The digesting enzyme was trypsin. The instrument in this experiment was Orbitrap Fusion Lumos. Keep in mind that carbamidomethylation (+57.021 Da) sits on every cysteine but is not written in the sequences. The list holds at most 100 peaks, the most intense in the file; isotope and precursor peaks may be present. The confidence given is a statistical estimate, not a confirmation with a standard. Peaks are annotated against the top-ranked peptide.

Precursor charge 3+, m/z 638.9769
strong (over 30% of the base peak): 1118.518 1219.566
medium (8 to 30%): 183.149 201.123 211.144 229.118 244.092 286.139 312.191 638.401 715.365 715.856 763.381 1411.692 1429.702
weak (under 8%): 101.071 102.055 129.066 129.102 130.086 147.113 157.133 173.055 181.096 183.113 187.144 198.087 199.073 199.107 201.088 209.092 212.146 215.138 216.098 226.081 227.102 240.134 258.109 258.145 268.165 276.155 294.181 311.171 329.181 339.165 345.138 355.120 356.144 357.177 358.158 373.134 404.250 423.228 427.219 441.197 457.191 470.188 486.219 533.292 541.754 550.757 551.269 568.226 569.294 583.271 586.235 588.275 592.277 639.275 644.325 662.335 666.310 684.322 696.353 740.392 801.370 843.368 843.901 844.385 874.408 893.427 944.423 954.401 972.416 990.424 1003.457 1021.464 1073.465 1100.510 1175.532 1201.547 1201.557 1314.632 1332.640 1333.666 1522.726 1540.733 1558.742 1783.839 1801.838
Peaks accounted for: 1118.518 y9, 1219.566 y10, 312.191 internal-PLT, 211.144 internal-PL, 1429.702 y12, 1411.692 y12-H2O, 229.118 b2, 201.123 a2, 286.139 b3, 183.149 internal-PL-CO, 244.092 internal-DGA, 763.381 y6, 373.134 internal-DGAE, 1021.464 y8, 1201.557 y10-H2O, 294.181 internal-PLT-H2O, 227.102 internal-EP, 1540.733 y13-H2O, 533.292 y4, 1100.510 y9-H2O, 173.055 internal-DG, 583.271 b6, 1332.640 y11, 129.102 y1-H2O, 404.250 y3, 662.335 y5, 215.138 internal-LT, 486.219 b5, 199.107 internal-TP, 356.144 internal-PEE, 258.145 a3, 696.353 b7, 129.066 internal-GA, 201.088 internal-AE, 1801.838 y16, 329.181 a4, 102.055 immonium E, 357.177 b4, 457.191 internal-TPEE, 147.113 y1, 258.109 internal-GAE, 586.235 internal-PEETE, 874.408 y7-H2O, 1314.632 y11-H2O, 276.155 y2, 550.757 y9-H2O++, 187.144 internal-LT-CO, 101.071 internal-GA-CO, 339.165 b4-H2O, 1003.457 y8-H2O, 644.325 y5-H2O, 209.092 internal-EP-H2O, 1558.742 y13, 212.146 internal-PL iso1, 843.901 y15++, 181.096 internal-TP-H2O, 130.086 y1-NH3
Matches:
1) IDGAEPLTPEETEEKEK - firm, 99%
Chemical formula: C81H131N19O34
Theoretical neutral mass: 1913.9106 Da
Share of listed intensity explained: 76%
Bond coverage: 15 of 16
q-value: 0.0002
Precursor neutral mass: 1913.909 Da
Order not fixed by the main ion series: none